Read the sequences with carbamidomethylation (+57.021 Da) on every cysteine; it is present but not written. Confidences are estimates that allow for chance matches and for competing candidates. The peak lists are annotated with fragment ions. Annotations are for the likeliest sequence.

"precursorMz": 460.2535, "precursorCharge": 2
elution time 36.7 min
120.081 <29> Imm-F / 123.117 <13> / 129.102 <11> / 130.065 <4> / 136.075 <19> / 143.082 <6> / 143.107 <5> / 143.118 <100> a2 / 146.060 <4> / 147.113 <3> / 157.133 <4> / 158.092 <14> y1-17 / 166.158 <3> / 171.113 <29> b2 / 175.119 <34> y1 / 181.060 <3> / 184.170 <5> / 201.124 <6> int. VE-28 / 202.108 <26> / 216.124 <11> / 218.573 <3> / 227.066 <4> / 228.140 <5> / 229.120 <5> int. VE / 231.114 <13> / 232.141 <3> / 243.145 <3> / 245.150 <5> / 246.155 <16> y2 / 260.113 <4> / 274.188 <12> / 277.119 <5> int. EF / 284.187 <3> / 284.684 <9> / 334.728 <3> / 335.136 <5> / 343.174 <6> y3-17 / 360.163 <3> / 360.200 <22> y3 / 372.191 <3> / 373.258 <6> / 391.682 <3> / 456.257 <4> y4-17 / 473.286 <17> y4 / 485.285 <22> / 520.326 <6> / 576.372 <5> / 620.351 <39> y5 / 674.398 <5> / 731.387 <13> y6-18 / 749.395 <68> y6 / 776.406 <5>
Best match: AVEFLNAR
Match probability: 0.99
Modifications: none
Formula: C41H66N12O12
Calculated monoisotopic mass: 918.4923 Da
Error: +0.1 ppm
Backbone bonds with an ion: 6 of 7
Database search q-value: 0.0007
Neutral mass: 918.492 Da
Termini: one end was not made by the enzyme

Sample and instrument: Source species: Arabidopsis thaliana. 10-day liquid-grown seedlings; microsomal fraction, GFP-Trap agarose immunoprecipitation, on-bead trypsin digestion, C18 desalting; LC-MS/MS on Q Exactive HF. Sample details: material: seedlings; time: 10 days growth; medium: liquid half-strength Murashige and Skoog with 1% sucrose; extract: microsomal fraction, anti-GFP immunoprecipitation. Proteolysis was carried out with trypsin. Run on Q Exactive HF, fragmented with HCD.